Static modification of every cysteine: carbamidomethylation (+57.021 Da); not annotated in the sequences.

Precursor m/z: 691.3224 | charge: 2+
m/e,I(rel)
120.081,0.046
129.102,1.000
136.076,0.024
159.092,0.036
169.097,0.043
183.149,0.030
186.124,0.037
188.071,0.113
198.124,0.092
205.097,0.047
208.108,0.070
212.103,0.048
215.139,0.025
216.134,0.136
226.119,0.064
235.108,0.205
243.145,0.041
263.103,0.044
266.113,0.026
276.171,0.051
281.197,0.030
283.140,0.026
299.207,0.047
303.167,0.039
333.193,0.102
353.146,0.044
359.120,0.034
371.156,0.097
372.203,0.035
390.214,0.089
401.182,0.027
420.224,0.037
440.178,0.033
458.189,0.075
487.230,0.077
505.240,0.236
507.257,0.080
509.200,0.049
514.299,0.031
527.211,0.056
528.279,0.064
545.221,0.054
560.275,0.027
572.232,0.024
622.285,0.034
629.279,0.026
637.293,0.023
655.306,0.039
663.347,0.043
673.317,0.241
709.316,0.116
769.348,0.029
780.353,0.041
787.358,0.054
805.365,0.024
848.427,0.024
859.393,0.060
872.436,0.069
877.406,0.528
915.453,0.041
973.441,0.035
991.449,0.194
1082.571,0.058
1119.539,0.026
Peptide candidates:
1. DFKNPASDSSKW - 0.99
Formula: C61H88N16O21
Calculated monoisotopic mass: 1380.6310 Da
Error: -0.5 ppm
Share of listed intensity explained: 44%
Backbone bonds with an ion: 10 of 11
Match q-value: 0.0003
Protein: Enolase (enol-1, Q27527)
Protein's organism: Caenorhabditis elegans
Marked peaks:
120.081  Imm-F
159.092  Imm-W
205.097  y1
235.108  a2
263.103  b2
283.140  internal NPA
303.167  internal SSK
333.193  y2
371.156  internal PASD
390.214  internal FKN
420.224  y3
458.189  internal PASDS
487.230  b4-H2O
505.240  b4
507.257  y4
545.221  internal PASDSS
560.275  y10^2
622.285  y5
709.316  y6
780.353  y7
859.393  y8-H2O
877.406  y8
973.441  y9-H2O
991.449  y9
1119.539  y10

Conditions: The sample material stems from Caenorhabditis elegans. The sample: strain: syp-4::ha(ie29); gfp::cosa-1(meIs8); genotype: HA-tagged SYP-4, GFP-tagged COSA-1; material: meiotic nuclei from germline; time: young adult (48 hours after L1); medium: peptone-enriched nematode growth medium with E. coli OP50; treatment: bait: anti-HA antibody (SYP-4::HA); extract: anti-HA immunoprecipitation, in-gel digestion. Digestion enzyme: chymotrypsin.